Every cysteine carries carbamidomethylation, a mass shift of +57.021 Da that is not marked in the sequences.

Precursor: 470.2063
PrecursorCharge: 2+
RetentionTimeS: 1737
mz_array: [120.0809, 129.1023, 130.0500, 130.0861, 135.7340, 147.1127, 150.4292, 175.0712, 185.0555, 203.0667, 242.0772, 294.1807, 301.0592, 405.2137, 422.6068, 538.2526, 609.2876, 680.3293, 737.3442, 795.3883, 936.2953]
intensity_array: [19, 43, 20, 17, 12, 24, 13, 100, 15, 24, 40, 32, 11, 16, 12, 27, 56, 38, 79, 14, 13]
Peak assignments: 147.1127 = y1 | 294.1807 = y2 | 538.2526 = y4 | 609.2876 = y5 | 680.3293 = y6 | 737.3442 = y7 | 203.0667 = b2 | 129.1023 = y1-H2O | 130.0861 = y1-NH3 | 405.2137 = y3-H2O | 185.0555 = b2-H2O | 242.0772 = b3-H2O | 175.0712 = a2 | 120.0809 = imm. F
Likeliest peptide: DSGAADEFK
Probability correct: 99%
Not ruled out: none
Mods: none; Elemental formula: C39H58N10O17; Theoretical neutral mass: 938.3981 Da; Protein's organism: Trichoplusia ni; Neutral mass: 938.398 Da; Stretches of unproven order: D1-S2, D6-E7

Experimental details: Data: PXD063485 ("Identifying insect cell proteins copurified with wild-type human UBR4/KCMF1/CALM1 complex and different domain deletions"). The analysed material came from Trichoplusia ni. The sample: strain: High Five cells; material: purified recombinant human UBR4/KCMF1/CALM1 complex with copurified insect proteins; extract: HisTrap affinity and size-exclusion purification. Enzymatic digestion was performed using trypsin. Instrument used: Orbitrap Exploris 480. Fragmentation used: HCD.